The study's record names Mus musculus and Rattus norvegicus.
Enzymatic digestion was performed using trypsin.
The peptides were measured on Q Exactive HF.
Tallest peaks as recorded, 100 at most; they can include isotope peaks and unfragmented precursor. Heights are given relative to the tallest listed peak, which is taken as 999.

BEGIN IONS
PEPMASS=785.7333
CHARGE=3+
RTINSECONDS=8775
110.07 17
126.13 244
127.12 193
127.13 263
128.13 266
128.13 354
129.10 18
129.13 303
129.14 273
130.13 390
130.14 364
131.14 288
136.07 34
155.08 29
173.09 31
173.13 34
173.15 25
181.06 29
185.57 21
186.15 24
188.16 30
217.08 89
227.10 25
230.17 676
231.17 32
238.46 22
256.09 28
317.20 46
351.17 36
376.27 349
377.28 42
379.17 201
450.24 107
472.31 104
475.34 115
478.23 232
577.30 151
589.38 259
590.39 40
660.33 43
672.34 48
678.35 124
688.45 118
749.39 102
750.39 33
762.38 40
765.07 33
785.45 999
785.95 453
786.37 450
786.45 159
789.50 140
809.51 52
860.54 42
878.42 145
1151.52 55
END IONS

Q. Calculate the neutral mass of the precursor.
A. 2354.178 Da, i.e. (m/z − 1.00728) × 3.

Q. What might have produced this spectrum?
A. (tmt)-C(mmts)VVTAEDGTQSEATVNVK(tmt)
Assignment confidence: near certain, 99%

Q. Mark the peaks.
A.
ion	m/z
reporter	126.13
reporter	127.12
reporter	127.13
reporter	128.13
reporter	128.13
reporter	129.13
reporter	129.14
reporter	130.13
reporter	130.14
reporter	131.14
internal TA-H2O	155.08
internal TA	173.09
internal SE	217.08
tag ion	230.17
tag ion iso1	231.17
a1	351.17
y1	376.27
y1 iso1	377.28
b1	379.17
a2	450.24
y2	475.34
b2	478.23
b3	577.30
y3	589.38
y3 iso1	590.39
b4-H2O	660.33
b4	678.35
y4	688.45
b5	749.39
b5 iso1	750.39
y5	789.50
y6	860.54
b6	878.42
b9	1151.52